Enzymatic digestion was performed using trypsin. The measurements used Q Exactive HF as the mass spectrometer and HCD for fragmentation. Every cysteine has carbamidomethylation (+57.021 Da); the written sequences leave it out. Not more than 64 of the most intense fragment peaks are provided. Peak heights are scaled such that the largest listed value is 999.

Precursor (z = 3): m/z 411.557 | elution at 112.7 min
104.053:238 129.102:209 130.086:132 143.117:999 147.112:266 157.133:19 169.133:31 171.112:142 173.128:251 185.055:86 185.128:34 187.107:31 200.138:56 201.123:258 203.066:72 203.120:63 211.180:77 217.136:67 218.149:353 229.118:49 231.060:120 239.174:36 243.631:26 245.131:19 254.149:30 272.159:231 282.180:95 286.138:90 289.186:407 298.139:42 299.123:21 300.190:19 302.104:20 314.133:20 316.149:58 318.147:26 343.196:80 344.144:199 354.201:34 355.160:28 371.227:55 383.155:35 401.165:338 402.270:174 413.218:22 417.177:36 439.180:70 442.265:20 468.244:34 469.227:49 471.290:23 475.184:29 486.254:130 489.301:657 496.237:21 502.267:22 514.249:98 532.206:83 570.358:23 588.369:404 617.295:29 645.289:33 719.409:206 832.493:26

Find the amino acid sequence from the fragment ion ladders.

The precursor m/z of 411.557 at charge 3+ translates to a neutral mass of 1231.649 Da.

We read the y series from the C-terminus, starting from water plus a proton (19.018):
y1 147.112: +128.094 = K
y2 218.149: +71.037 = A
y3 289.186: +71.037 = A
y4 402.270: +113.084 = L/I
y5 489.301: +87.031 = S
y6 588.369: +99.068 = V
y7 719.409: +131.040 = M
y8 832.493: +113.084 = L/I
From the last y ion to the intact peptide (MH+): 400.16 = a stretch that the mass alone does not identify

b ions in order from the N-terminus, measured from a proton (1.007):
b2 171.112: +170.105 = a mass that would fit A + V, or G + L/I
b3 286.138: +115.026 = D
b4 401.165: +115.027 = D
b5 514.249: +113.084 = L/I
b6 645.289: +131.040 = M

Partial sequence: [170.105]DDLMVSLAAK. L stands for leucine or isoleucine, which have the same mass.

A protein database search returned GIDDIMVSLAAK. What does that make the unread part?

170.105 Da is GI, whose residues add up to 170.106.
The peptide's calculated mass is 1231.648 Da.

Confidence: 0.99
What each peak is:
104.053  immonium M
129.102  y1-H2O
130.086  y1-NH3
143.117  a2
147.112  y1
157.133  internal-LA-CO
171.112  b2
185.128  internal-LA
187.107  internal-VS
200.138  y2-H2O
201.123  y2-NH3
203.066  internal-DD-CO
217.136  internal-IM-CO
218.149  y2
229.118  internal-ID
231.060  internal-DD
245.131  internal-IM
272.159  y3-NH3
282.180  internal-VSL-H2O
286.138  b3
289.186  y3
300.190  internal-VSL
318.147  internal-MVS
343.196  internal-SLAA
344.144  internal-IDD
371.227  internal-VSLA
383.155  b4-H2O
401.165  b4
402.270  y4
471.290  y5-H2O
475.184  internal-DDIM
486.254  a5
489.301  y5
496.237  b5-H2O
514.249  b5
570.358  y6-H2O
588.369  y6
617.295  a6
645.289  b6
719.409  y7
832.493  y8